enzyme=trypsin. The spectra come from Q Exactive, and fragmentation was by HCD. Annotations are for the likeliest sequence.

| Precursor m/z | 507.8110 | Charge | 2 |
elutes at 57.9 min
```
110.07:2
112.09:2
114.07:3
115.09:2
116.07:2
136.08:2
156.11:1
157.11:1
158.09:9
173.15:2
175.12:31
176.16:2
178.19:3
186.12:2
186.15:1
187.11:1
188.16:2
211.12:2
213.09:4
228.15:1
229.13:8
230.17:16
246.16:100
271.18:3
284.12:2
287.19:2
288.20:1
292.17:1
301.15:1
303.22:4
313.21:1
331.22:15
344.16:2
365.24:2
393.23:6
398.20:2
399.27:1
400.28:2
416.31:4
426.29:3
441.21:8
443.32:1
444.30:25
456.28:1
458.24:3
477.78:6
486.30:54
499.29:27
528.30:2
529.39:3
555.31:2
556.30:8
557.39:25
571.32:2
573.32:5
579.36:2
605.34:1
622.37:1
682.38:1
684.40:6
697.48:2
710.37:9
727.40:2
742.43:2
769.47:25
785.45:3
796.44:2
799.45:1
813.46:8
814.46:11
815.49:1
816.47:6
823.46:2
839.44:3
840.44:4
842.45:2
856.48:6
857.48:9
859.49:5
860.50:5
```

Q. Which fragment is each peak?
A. 175.12 y1 +R, 246.16 y2 +A, 458.24 y4 +PD, 571.32 y5 +L, 331.22 b1 +[TMT6plex]-T, 444.30 b2 +I, 557.39 b3 +L, 769.47 b5 +PD, 157.11 y1-H2O, 158.09 y1-NH3, 228.15 y2-H2O, 229.13 y2-NH3, 344.16 y3-NH3, 441.21 y4-NH3, 426.29 b2-H2O, 303.22 a1, 416.31 a2, 529.39 a3, 213.09 int PD, 284.12 int PDA, 112.09 R-NH3 immonium, 230.17 whole tag

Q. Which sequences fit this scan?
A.
- [TMT6plex]-TILPDAR - probable, 95%

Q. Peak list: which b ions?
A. b1, b2, b3 and b5.

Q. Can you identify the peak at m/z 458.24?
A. The ion y4 accounts for m/z 458.24: the last 4 residues (PDAR), charge 1+.